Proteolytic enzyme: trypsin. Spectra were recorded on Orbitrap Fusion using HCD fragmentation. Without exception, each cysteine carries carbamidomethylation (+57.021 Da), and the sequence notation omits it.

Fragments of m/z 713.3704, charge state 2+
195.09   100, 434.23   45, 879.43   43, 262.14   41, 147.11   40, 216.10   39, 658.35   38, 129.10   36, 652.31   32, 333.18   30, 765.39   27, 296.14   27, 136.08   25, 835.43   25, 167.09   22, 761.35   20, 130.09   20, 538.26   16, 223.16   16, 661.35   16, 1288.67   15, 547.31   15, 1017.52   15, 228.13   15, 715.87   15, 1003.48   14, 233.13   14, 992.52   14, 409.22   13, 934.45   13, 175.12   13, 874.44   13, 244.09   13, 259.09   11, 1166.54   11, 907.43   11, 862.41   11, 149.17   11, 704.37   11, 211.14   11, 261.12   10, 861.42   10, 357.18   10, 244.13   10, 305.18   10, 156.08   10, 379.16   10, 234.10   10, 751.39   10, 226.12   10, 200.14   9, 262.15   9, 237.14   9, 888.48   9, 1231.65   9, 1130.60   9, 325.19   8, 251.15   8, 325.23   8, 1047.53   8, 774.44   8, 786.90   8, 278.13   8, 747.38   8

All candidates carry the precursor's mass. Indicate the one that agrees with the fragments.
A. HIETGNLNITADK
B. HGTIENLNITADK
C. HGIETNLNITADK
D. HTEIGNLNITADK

B
Totals of matched b and y ions: 15 for A, 20 for B, 16 for C and 14 for D.

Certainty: confident
Interpreted peaks: 129.10 (y1-H2O+) | 130.09 (y1-NH3+) | 147.11 (y1+) | 167.09 (a2+) | 195.09 (b2+) | 200.14 (internal NL-CO) | 228.13 (internal NL) | 244.09 (internal EN) | 244.13 (y2-H2O+) | 262.14 (y2+) | 278.13 (b3-H2O+) | 296.14 (b3+) | 333.18 (y3+) | 357.18 (internal IEN) | 409.22 (b4+) | 434.23 (y4+) | 538.26 (b5+) | 547.31 (y5+) | 652.31 (b6+) | 661.35 (y6+) | 704.37 (p-H2O++) | 747.38 (b7-H2O+) | 765.39 (b7+) | 774.44 (y7+) | 861.42 (b8-H2O+) | 862.41 (b8-NH3+) | 879.43 (b8+) | 888.48 (y8+) | 992.52 (b9+) | 1017.52 (y9+) | 1130.60 (y10+) | 1231.65 (y11+) | 1288.67 (y12+)
Looks chimeric with: TNYLDNEGTISAK/2 at m/z 713.35, with 216.10 (b2+) | 305.18 (y3+) | 379.16 (b3+) | 934.45 (y9+) | 1047.53 (y10+)